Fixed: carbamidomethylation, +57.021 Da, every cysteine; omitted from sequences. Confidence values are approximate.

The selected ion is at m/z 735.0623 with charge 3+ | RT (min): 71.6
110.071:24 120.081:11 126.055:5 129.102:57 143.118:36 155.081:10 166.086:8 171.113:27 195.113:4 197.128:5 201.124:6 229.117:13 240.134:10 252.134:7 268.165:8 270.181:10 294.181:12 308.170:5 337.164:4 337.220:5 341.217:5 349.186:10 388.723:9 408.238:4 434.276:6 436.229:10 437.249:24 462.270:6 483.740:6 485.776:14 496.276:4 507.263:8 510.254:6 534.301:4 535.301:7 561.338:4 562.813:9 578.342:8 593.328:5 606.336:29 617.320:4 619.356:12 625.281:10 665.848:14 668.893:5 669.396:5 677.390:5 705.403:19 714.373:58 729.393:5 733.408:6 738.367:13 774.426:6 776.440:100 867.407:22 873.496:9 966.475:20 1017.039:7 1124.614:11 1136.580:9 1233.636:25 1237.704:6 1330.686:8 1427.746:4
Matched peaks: {"y1 +F": 166.09, "y2 +K": 294.18, "y4 +SE": 510.25, "y5 +D": 625.28, "y6 +I": 738.37, "y7 +E": 867.41, "y8 +V": 966.48, "y8²⁺": 483.74, "y10 +GI": 1136.58, "y11 +P": 1233.64, "y11²⁺": 617.32, "y12 +P": 1330.69, "y12²⁺": 665.85, "y13 +P": 1427.75, "y13²⁺": 714.37, "y19²⁺": 1017.04, "b2 +AV": 171.11, "b3 +V": 270.18, "b4 +A": 341.22, "b6 +QH": 606.34, "b7 +V": 705.40, "b8 +A": 776.44, "b8²⁺": 388.72, "b9 +P": 873.50, "b9²⁺": 437.25, "b10²⁺ +P": 485.78, "b11²⁺ +P": 534.30, "b12 +G": 1124.61, "b12²⁺": 562.81, "b13 +I": 1237.70, "b13²⁺": 619.36, "b14²⁺ +V": 668.89, "b15²⁺ +E": 733.41, "a2": 143.12, "a6": 578.34, "p-NH3³⁺": 729.39, "int(PG)": 155.08, "int(PP)": 195.11, "int(VE-CO)": 201.12, "int(VE)": 229.12, "int(PPG)": 252.13, "int(VAP)": 268.17, "int(HVA)": 308.17, "int(AQH)": 337.16, "int(PPPG)": 349.19, "int(VAQH)": 436.23, "int(PPPGI)": 462.27, "int(PGIVE)": 496.28, "int(PPPGIV)": 561.34, "int(PPGIVE)": 593.33, "imm. H": 110.07, "imm. F": 120.08, "b14²⁺ M+1": 669.40}
ID: AVVAQHVAPPPGIVEIDSEKF
P(correct): 0.99
Calculated mass: 2202.1685 Da
Bonds covered: 17 of 20
Order not fixed by the main ion series: A1-V2, Q5-H6, S18-E19

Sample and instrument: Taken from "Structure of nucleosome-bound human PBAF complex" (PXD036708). Origin (species): Homo sapiens. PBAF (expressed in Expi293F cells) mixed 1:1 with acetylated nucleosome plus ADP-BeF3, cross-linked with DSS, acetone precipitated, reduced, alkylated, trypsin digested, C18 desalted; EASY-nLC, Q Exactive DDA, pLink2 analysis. Conditions of this sample: strain: Expi293F; material: purified recombinant PBAF complex bound to acetylated nucleosome; treatment: DSS cross-linking with ADP-BeF3. Digestion protease: trypsin. Fragmentation by HCD; spectra measured on Q Exactive.